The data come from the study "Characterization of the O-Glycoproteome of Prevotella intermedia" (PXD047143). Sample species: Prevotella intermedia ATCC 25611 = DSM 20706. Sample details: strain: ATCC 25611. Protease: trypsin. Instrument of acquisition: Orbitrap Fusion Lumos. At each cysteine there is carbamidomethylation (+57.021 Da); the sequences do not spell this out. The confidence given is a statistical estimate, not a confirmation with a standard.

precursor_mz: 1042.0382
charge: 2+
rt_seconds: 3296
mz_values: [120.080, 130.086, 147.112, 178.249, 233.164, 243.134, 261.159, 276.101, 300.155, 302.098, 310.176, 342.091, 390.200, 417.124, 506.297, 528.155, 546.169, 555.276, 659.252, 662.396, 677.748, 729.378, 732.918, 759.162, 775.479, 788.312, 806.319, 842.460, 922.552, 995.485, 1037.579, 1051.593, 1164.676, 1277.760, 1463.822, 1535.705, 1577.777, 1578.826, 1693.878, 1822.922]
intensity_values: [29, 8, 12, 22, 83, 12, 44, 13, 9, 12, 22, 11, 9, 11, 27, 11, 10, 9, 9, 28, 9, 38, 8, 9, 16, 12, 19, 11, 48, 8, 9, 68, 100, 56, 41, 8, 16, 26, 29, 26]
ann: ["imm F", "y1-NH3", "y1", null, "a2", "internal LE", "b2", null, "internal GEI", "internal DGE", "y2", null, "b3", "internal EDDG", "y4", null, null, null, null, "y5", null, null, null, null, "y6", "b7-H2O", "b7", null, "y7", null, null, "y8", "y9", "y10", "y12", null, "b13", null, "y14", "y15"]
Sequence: FLEDDGEILEFLRPVYK
ID confidence: 99%
Alternatives: -
Modified residues: none; Chemical formula: C98H147N21O29; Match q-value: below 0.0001; Measured neutral mass: 2082.062 Da; Order taken from the database: F1-L2, G6-E7, P14-V15